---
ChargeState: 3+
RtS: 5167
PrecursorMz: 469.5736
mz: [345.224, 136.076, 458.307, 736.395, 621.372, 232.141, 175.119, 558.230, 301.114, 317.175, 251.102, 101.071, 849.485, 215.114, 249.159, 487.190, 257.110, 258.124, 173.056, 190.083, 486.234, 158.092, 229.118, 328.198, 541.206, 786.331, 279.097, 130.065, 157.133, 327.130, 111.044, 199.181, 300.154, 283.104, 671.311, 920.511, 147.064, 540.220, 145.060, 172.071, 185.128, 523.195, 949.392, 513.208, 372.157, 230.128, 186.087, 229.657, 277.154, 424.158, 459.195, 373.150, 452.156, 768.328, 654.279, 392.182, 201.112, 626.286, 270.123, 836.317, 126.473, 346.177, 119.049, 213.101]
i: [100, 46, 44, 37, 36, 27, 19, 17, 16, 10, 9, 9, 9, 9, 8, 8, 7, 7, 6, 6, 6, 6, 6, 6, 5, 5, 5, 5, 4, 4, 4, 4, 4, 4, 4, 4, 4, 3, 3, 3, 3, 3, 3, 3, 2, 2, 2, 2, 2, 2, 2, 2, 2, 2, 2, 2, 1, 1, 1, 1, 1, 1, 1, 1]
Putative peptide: DGQWALDYIIGR
Match confidence: secure
Runners-up: none
PTMs: none; Monoisotopic mass: 1405.6990 Da; Error: -0.0 ppm; Intensity explained: 87%; Cleavages seen: 10 of 11; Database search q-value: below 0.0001; From protein: Glycogen debranching enzyme (SMACR_01428, A0A8S8ZXT7); Species: Sordaria macrospora; Measured neutral mass: 1405.699 Da
Matched peaks: 101.071 (immonium Q), 136.076 (immonium Y), 145.060 (a2), 157.133 (internal AL-28), 158.092 (y1-17), 173.056 (b2), 175.119 (y1), 185.128 (internal AL), 186.087 (internal GQ), 215.114 (y2-17), 229.118 (internal LD), 229.657 (y4^2), 230.128 (internal WA-28), 232.141 (y2), 249.159 (internal YI-28), 251.102 (internal DY-28), 258.124 (internal WA), 277.154 (internal YI), 279.097 (internal DY), 283.104 (b3-18), 300.154 (internal ALD), 301.114 (b3), 328.198 (y3-17), 345.224 (y3), 392.182 (internal LDY), 458.307 (y4), 459.195 (a4), 486.234 (internal WALD), 487.190 (b4), 540.220 (b5-18), 541.206 (b5-17), 558.230 (b5), 621.372 (y5), 654.279 (b6-17), 671.311 (b6), 736.395 (y6), 768.328 (b7-18), 786.331 (b7), 849.485 (y7), 920.511 (y8), 949.392 (b8)

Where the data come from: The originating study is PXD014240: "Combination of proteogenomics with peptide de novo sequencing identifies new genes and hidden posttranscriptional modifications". Source species: Sordaria macrospora. Protease used: trypsin.